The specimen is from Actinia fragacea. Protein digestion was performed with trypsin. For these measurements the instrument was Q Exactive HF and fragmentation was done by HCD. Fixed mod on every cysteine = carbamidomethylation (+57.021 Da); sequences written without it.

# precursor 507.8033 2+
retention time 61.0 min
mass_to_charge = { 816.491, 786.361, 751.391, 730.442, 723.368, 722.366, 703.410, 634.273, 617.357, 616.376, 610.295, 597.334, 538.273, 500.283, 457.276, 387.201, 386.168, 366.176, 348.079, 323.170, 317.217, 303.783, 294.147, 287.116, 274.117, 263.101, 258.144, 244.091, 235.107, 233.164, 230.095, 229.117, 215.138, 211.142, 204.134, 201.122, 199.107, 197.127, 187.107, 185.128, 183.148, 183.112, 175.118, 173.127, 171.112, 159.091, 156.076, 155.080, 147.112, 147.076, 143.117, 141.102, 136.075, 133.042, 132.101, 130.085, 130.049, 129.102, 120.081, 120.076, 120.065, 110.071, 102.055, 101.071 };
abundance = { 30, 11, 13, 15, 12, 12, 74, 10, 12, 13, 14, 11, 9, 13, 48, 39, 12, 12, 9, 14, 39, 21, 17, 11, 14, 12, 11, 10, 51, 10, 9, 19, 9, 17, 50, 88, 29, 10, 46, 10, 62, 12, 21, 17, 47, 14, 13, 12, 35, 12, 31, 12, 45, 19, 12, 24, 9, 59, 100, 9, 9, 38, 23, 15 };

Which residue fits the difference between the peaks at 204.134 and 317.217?
A difference of 113.083 is observed; it matches leucine or isoleucine (L/I), residue mass 113.084.

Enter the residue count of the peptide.
9 residues in total.

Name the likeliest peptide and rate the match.
TPISWLIGK 0.99

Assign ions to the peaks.
129.102 -> y1-H2O+, 130.085 -> y1-NH3+, 147.112 -> y1+, 159.091 -> imm. W, 171.112 -> a2+, 187.107 -> y2-NH3+, 199.107 -> b2+, 204.134 -> y2+, 317.217 -> y3+, 387.201 -> internal ISW, 457.276 -> y8++, 500.283 -> internal ISWL, 597.334 -> internal PISWL, 616.376 -> y5+, 703.410 -> y6+, 816.491 -> y7+